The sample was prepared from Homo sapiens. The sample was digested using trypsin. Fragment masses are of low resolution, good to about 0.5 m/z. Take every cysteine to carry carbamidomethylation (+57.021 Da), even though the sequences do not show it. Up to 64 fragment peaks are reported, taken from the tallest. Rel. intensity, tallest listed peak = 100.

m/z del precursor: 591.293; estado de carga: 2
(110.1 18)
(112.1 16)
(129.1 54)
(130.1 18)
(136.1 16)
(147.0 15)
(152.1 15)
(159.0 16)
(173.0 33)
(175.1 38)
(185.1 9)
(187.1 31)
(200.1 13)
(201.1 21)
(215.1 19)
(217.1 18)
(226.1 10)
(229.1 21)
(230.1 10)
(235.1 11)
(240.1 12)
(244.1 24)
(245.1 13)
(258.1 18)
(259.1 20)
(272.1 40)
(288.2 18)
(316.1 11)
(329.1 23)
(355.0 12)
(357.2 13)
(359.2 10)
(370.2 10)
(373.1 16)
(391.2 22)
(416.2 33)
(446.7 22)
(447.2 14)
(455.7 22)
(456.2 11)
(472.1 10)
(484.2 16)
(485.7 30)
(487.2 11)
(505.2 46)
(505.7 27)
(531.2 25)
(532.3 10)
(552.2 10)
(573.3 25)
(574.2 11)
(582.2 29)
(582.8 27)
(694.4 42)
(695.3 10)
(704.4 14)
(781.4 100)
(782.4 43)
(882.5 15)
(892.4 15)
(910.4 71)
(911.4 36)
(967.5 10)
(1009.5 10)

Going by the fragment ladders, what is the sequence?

With m/z 591.293 and charge 2+, the precursor has a neutral mass of 1180.571 Da.

y-ion series, C-terminus onward, starting at 19.018 (water plus a proton):
y1 175.1: +156.1 = R
y2 288.2: +113.1 = L/I
y3 416.2: +128.0 = K/Q
y4 531.2: +115.0 = D
y5 694.4: +163.2 = Y
y6 781.4: +87.0 = S
y7 910.4: +129.0 = E
y8 1009.5: +99.1 = V
From: last y ion; to: whole peptide (MH+); difference: 172.1 = a gap (could be A + T, or D + G, in either order)

b-ion ladder, read starting at the N-terminus, from a single proton (1.007):
b2 173.0: +172.0 = a gap (could be A + T, or D + G, in either order)
b3 272.1: +99.1 = V

These steps get as far as [172.0]VESYD(K/Q)LR, leaving the gaps open. Leu and Ile weigh the same, so both are written L.

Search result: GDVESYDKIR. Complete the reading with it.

Gap 172.0 -> GD (172.048)
Whole peptide: calculated 1180.572 Da, measured 1180.571.

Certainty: firm
Peaks accounted for: {"136.1": "Imm-Y", "173.0": "b2", "175.1": "y1", "244.1": "a3", "272.1": "b3", "288.2": "y2", "373.1": "a4", "391.2": "y6^2+", "416.2": "y3", "455.7": "y7^2+", "505.2": "y8^2+", "531.2": "y4", "532.3": "y4 M+1", "582.2": "prec-18^2+", "694.4": "y5", "695.3": "y5 M+1", "781.4": "y6", "782.4": "y6 M+1", "892.4": "y7-18", "910.4": "y7", "911.4": "y7 M+1", "1009.5": "y8"}